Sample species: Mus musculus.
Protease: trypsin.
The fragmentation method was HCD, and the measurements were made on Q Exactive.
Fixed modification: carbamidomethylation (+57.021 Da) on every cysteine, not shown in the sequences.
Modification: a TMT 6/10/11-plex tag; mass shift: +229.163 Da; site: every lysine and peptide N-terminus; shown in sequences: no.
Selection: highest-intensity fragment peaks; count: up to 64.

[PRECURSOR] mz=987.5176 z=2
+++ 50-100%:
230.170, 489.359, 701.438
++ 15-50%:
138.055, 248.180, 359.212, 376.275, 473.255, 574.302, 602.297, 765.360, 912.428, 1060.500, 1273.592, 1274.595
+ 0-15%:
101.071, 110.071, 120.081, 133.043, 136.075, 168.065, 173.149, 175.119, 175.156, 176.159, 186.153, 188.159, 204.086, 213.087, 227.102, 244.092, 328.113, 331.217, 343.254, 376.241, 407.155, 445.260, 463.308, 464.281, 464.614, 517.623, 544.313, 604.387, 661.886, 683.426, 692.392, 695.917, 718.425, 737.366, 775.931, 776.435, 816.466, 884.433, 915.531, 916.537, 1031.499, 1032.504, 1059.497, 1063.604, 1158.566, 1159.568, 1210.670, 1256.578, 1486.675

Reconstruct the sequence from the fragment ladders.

A neutral mass of 1973.021 Da follows from the precursor at m/z 987.5176 with charge 2+.

y ladder, read from the C-terminal end, beginning with water plus a proton (19.018):
y1 376.275: +357.257 = K(+229.16)
y2 489.359: +113.084 = L/I
y3 604.387: +115.028 = D
y4 701.438: +97.051 = P
y5 816.466: +115.028 = D
y6 915.531: +99.065 = V
Intact peptide (MH+) less the final y ion: 1058.50 = a stretch of undetermined residues

Series: b; read from: N-terminus; start: a proton (1.007):
b1 359.212: +358.205 = E with the terminal +229.16
b2 473.255: +114.043 = N
b3 602.297: +129.042 = E
b4 765.360: +163.063 = Y
b5 912.428: +147.068 = F
b6 1059.497: +147.069 = F
b7 1158.566: +99.069 = V
b8 1273.592: +115.026 = D

The peptide ENEYFFVDPDLK is the match, with a theoretical mass of 1973.019 Da. The masses do not tell L from I, so that choice is not read from the ladders.

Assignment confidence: 0.99
Peak labels: immonium F (120.08), immonium Y (136.08), DP internal (213.09), cleaved tag (230.17), NE internal (244.09), DPD internal (328.11), a1 (331.22), b1 (359.21), y1 (376.28), NEY internal (407.16), a2 (445.26), b2 (473.26), y2 (489.36), a3 (574.30), b3 (602.30), y3 (604.39), y4-H2O (683.43), y4 (701.44), a4 (737.37), b4 (765.36), y5 (816.47), a5 (884.43), b5 (912.43), y6 (915.53), y6 iso1 (916.54), a6 (1031.50), b6 (1059.50), b7 (1158.57), b7 iso1 (1159.57), b8 (1273.59)